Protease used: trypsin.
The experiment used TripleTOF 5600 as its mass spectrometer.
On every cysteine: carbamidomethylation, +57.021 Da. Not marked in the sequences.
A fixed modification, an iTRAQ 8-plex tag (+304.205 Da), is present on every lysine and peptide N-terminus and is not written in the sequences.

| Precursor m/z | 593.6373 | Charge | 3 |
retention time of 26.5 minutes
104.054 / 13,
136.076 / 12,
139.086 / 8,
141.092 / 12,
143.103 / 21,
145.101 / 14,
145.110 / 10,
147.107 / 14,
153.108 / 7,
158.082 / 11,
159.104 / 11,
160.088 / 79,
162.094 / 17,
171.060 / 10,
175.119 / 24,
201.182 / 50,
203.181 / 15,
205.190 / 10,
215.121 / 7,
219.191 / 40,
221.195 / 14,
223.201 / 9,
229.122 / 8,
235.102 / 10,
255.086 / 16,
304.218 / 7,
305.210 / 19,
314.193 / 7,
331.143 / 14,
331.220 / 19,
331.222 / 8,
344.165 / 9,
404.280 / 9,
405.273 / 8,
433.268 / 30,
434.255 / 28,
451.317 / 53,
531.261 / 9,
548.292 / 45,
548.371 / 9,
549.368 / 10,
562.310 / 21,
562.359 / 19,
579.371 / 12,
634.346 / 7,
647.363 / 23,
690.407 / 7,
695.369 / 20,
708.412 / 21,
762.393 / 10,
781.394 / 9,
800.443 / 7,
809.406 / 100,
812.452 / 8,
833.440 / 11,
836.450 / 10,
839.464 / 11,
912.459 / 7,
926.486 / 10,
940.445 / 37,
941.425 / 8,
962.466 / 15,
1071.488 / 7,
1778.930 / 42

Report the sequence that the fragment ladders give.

The precursor has m/z 593.6373 and charge 3+, which gives a neutral mass of 1777.890 Da.

Series: y; read from: C-terminus; start: water plus a proton (19.018):
y1 451.317: +432.299 = K(+304.21)
y2 579.371: +128.054 = Q
y3 708.412: +129.041 = E
y4 839.464: +131.052 = M
From the last y ion to the intact peptide (MH+): 939.43 = an open gap

Series: b; read from: N-terminus; start: a proton (1.007):
b1 433.268: +432.261 = Q with the terminal +304.21
b2 548.292: +115.024 = D
b3 695.369: +147.077 = F
b4 809.406: +114.037 = N
b5 940.445: +131.039 = M
b6 1071.488: +131.043 = M
From the final b ion to the whole peptide (MH+ minus water): 689.40 = an open gap

For the matched peptide, QDFNMMEQK, the calculated mass is 1777.895 Da.

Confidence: 99%
Matched peaks: 451.317 y1 | 579.371 y2 | 708.412 y3 | 839.464 y4 | 433.268 b1 | 548.292 b2 | 695.369 b3 | 809.406 b4 | 940.445 b5 | 1071.488 b6 | 562.359 y2-NH3 | 690.407 y3-H2O | 405.273 a1 | 104.054 imm. M | 305.210 whole tag